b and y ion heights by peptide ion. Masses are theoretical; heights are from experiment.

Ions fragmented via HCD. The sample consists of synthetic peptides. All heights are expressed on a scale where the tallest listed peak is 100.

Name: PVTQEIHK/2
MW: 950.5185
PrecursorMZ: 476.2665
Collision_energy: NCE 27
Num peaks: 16
147.113 12 y1
197.128 36 b2
284.172 12 y2
298.176 6 b3
378.206 3 y6(2+)
397.256 4 y3
403.214 6 b7(2+)
426.235 1 b4
427.740 5 y7(2+)
526.298 3 y4
555.277 6 b5
654.357 8 y5
668.361 5 b6
755.405 100 y6
805.420 8 b7
854.473 21 y7

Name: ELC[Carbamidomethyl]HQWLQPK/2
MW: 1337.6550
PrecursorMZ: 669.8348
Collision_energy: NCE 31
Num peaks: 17
147.113 14 y1
243.134 3 b2
244.166 100 y2
372.224 8 y3
403.165 5 b3
468.756 11 y7(2+)
485.308 5 y4
548.771 21 y8(2+)
605.313 4 y9(2+)
668.282 16 b5
671.388 13 y5
799.446 13 y6
854.361 19 b6
936.505 13 y7
967.445 21 b7
1095.504 23 b8
1096.536 15 y8

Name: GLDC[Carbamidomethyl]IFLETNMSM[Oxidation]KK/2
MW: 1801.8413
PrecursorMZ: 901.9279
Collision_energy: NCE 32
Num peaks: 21
147.113 14 y1
171.113 21 b2
275.208 9 y2
286.140 30 b3
422.243 13 y3
446.170 43 b4
509.275 20 y4
559.254 24 b5
622.804 9 y10(2+)
640.316 12 y5
679.346 4 y11(2+)
706.323 20 b6
754.359 14 y6
759.362 15 y12(2+)
816.875 10 y13(2+)
819.407 5 b7
855.406 36 y7
984.449 61 y8
1097.533 62 y9
1244.601 100 y10
1357.685 15 y11

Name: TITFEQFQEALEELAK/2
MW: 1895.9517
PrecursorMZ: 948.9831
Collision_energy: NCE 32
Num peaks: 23
147.113 23 y1
215.139 100 b2
218.150 33 y2
316.187 52 b3
331.234 26 y3
460.277 40 y4
463.255 9 b4
589.309 54 y10(2+)
589.319 54 y5
592.298 7 b5
702.403 36 y6
720.356 6 b6
773.440 53 y7
867.425 8 b7
902.483 53 y8
995.483 5 b8
1030.542 49 y9
1177.610 84 y10
1305.668 36 y11
1434.711 40 y12
1437.690 2 b12
1581.780 16 y13
1682.827 19 y14

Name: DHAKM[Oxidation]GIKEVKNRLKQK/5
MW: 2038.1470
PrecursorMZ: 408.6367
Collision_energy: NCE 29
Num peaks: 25
147.113 14 y1
226.616 4 b4(2+)
253.093 85 b2
275.171 5 y2
300.134 4 b5(2+)
305.535 2 y7(3+)
324.130 28 b3
338.557 100 y8(3+)
342.839 5 b9(3+)
381.572 3 y9(3+)
393.751 50 y6(2+)
424.270 14 y10(3+)
449.234 5 b8(2+)
452.225 16 b4
457.798 65 y7(2+)
461.965 3 y11(3+)
480.972 45 y12(3+)
507.333 24 y8(2+)
513.755 23 b9(2+)
529.984 17 y13(3+)
571.854 21 y9(2+)
572.682 2 y14(3+)
589.002 5 b15(3+)
635.901 14 y10(2+)
786.494 3 y6

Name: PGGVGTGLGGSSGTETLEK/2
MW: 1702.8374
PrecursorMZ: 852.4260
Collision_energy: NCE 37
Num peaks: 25
147.113 21 y1
155.081 30 b2
212.103 100 b3
276.155 22 y2
311.171 35 b4
368.193 16 b5
389.239 17 y3
469.241 5 b6
490.287 28 y4
526.262 3 b7
619.330 12 y5
639.346 7 b8
720.377 6 y6
777.399 14 y7
840.421 3 b11
864.431 17 y8
951.463 8 y9
1008.484 13 y10
1065.506 41 y11
1178.590 9 y12
1214.565 3 b15
1235.611 17 y13
1315.612 3 b16
1336.659 8 y14
1393.681 14 y15

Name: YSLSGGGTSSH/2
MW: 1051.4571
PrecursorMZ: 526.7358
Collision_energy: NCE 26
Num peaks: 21
156.077 5 y1
243.109 4 y2
251.103 40 b2
301.630 1 y7(2+)
330.141 4 y3
345.146 2 y8(2+)
364.187 4 b3
401.688 21 y9(2+)
431.188 3 y4
445.204 3 y10(2+)
451.219 10 b4
488.210 6 y5
508.240 2 b5
545.231 16 y6
565.262 1 b6
602.253 60 y7
622.283 1 b7
689.285 100 y8
723.331 1 b8
802.369 51 y9
889.401 23 y10

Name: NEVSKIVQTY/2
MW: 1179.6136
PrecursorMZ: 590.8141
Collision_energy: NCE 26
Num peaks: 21
182.081 39 y1
244.093 100 b2
283.129 79 y2
343.161 44 b3
385.724 1 b7(2+)
411.187 17 y3
430.193 7 b4
449.753 8 b8(2+)
500.277 14 b9(2+)
510.256 4 y4
533.793 1 y9(2+)
558.288 5 b5
623.340 3 y5
671.372 17 b6
751.435 8 y6
770.441 30 b7
838.467 72 y7
898.499 41 b8
937.535 83 y8
999.547 12 b9
1066.578 2 y9

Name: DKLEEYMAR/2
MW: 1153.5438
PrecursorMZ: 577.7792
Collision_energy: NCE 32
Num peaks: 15
175.119 11 y1
244.129 32 b2
246.156 5 y2
357.213 20 b3
377.197 6 y3
456.218 1 y7(2+)
486.256 5 b4
520.266 19 y8(2+)
540.260 24 y4
615.298 2 b5
669.302 38 y5
778.362 1 b6
798.345 95 y6
911.429 100 y7
980.439 2 b8

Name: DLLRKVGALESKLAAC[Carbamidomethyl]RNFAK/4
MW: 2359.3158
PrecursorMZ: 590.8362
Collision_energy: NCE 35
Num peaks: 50
147.113 84 y1
183.113 10 y3(2+)
218.150 14 y2
229.118 39 b2
240.134 9 y4(2+)
342.202 2 b3
363.237 16 b6(2+)
365.218 5 y3
391.748 4 b7(2+)
398.200 3 y6(2+)
422.564 6 y11(3+)
427.266 3 b8(2+)
433.719 3 y7(2+)
465.578 2 y12(3+)
469.237 9 y8(2+)
475.293 5 b13(3+)
479.261 2 y4
483.808 6 b9(2+)
498.303 5 b4
498.972 5 b14(3+)
503.273 7 y13(3+)
525.779 20 y9(2+)
526.952 2 y14(3+)
545.959 4 y15(3+)
548.330 8 b10(2+)
589.827 12 y10(2+)
591.846 100 b11(2+)
626.398 22 b5
628.028 3 b17(3+)
633.343 36 y11(2+)
635.362 3 y5
655.893 20 b12(2+)
666.042 7 b18(3+)
673.714 3 y18(3+)
697.864 25 y12(2+)
711.409 13 y19(3+)
712.435 14 b13(2+)
715.065 6 b19(3+)
725.467 6 b6
738.744 8 b20(3+)
754.406 15 y13(2+)
789.925 5 y14(2+)
795.393 9 y6
818.435 17 y15(2+)
853.525 7 b8
866.430 11 y7
937.467 13 y8
966.609 3 b9
1050.551 6 y9
1095.652 4 b10